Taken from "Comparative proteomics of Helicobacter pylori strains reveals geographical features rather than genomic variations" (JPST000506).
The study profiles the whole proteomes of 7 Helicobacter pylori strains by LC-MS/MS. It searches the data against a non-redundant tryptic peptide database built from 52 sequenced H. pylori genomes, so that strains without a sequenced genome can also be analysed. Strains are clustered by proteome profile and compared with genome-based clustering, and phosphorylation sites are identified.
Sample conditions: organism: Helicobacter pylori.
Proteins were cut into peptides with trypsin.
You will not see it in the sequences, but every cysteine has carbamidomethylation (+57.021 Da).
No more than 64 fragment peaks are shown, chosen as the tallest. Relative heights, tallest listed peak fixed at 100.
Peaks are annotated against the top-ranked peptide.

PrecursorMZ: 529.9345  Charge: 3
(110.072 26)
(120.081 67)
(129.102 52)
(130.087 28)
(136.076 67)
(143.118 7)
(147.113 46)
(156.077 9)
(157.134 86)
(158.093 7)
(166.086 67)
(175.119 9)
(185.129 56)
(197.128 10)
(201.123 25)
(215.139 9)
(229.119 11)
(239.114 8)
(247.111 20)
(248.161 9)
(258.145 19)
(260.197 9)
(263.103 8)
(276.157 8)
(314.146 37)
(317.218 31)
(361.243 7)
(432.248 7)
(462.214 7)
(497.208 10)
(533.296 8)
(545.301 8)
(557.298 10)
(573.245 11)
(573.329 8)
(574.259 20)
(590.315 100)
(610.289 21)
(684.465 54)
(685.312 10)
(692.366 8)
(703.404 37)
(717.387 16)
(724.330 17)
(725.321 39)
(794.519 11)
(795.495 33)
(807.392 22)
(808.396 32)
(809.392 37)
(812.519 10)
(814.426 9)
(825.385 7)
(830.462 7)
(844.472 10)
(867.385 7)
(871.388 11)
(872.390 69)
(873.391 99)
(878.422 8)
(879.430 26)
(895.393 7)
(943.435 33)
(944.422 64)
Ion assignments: y1-H2O at 129.102 | y1-NH3 at 130.087 | y1 at 147.113 | a2 at 158.093 | y5-H2O++ at 258.145 | y2 at 260.197 | b3 at 314.146 | y3 at 317.218 | y4 at 432.248 | y5 at 533.296 | y6 at 590.315 | b6 at 685.312 | y7 at 703.404 | y8-H2O at 814.426 | b8-H2O at 867.385
Peptide call: NAQIEEAELGTDGIK, probability 99%
Elemental formula: C66H110N18O27; Error: +1.8 ppm; Share of listed intensity explained: 25%; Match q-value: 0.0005; Neutral mass: 1586.782 Da